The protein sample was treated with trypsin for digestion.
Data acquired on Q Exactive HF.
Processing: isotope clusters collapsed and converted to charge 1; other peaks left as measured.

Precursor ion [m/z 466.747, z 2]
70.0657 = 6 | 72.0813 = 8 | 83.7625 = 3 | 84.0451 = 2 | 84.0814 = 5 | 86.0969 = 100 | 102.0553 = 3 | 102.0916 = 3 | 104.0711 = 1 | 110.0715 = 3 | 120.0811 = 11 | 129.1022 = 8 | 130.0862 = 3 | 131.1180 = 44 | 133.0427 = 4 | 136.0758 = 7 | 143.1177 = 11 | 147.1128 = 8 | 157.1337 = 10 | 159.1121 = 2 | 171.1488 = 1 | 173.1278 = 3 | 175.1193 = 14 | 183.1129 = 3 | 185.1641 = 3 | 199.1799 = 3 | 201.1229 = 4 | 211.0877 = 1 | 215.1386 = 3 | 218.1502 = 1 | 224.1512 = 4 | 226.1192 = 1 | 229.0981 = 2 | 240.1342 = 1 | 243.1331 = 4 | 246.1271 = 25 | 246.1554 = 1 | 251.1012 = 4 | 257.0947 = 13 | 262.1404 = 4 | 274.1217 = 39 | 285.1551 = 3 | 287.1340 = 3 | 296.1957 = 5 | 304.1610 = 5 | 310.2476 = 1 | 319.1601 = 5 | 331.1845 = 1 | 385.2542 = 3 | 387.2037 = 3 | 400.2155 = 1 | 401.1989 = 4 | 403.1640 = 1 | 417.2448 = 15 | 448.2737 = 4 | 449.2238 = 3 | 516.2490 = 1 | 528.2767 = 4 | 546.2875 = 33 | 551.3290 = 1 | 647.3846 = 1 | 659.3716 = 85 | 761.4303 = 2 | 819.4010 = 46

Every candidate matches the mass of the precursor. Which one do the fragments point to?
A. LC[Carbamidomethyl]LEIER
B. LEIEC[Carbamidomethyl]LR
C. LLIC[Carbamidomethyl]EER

Answer: A

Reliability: 0.99
Fragment annotation:
84.0451 → imm. E-H2O
86.0969 → imm. L/I
102.0553 → imm. E
133.0427 → imm. C(cam)
175.1193 → y1
215.1386 → internal LE-CO
243.1331 → internal LE
246.1271 → a2
274.1217 → b2
287.1340 → y2-NH3
304.1610 → y2
387.2037 → b3
400.2155 → y3-NH3
401.1989 → y6-H2O(2+)
403.1640 → internal C[Carbamidomethyl]LE
417.2448 → y3
516.2490 → b4
528.2767 → y4-H2O
546.2875 → y4
659.3716 → y5
819.4010 → y6